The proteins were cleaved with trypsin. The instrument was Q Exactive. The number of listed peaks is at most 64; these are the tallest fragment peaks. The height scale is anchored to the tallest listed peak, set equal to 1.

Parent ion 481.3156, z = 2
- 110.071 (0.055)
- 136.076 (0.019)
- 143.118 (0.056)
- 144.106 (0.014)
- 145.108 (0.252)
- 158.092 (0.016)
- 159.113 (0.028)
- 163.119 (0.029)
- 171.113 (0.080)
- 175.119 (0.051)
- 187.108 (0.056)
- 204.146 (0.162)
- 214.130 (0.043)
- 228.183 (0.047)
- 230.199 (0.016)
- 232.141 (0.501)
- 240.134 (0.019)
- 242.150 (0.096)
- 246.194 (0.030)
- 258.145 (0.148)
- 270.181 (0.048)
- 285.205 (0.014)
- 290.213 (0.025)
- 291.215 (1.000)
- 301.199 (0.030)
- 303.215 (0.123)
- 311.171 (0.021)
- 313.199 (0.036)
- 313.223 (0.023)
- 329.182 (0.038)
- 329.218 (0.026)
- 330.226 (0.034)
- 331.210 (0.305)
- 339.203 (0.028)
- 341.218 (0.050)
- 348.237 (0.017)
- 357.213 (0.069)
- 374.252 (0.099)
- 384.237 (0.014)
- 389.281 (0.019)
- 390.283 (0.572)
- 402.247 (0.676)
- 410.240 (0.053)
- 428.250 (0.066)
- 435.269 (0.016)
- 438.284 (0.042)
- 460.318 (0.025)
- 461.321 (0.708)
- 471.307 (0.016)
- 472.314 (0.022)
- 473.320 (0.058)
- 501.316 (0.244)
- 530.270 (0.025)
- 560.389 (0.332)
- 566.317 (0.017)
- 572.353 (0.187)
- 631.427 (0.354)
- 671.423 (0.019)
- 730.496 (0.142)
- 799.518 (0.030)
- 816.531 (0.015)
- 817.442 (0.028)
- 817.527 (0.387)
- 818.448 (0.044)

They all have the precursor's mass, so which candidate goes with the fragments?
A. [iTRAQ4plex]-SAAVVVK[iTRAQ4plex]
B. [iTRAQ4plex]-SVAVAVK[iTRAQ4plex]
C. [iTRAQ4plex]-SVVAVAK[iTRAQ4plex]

Final answer: B, [iTRAQ4plex]-SVAVAVK[iTRAQ4plex]. The counts of b and y ions that match are 7 for A, 12 for B and 8 for C.

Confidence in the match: 99%
Fragment matches:
143.118,int VA-28
145.108,cleaved tag
171.113,int VA
204.146,a1
232.141,b1
242.150,int AVA
270.181,int VAV
291.215,y1
303.215,a2
313.199,b2-18
331.210,b2
341.218,int VAVA
374.252,a3
384.237,b3-18
390.283,y2
402.247,b3
461.321,y3
472.314,prec-18^2
473.320,a4
501.316,b4
560.389,y4
572.353,b5
631.427,y5
671.423,b6
730.496,y6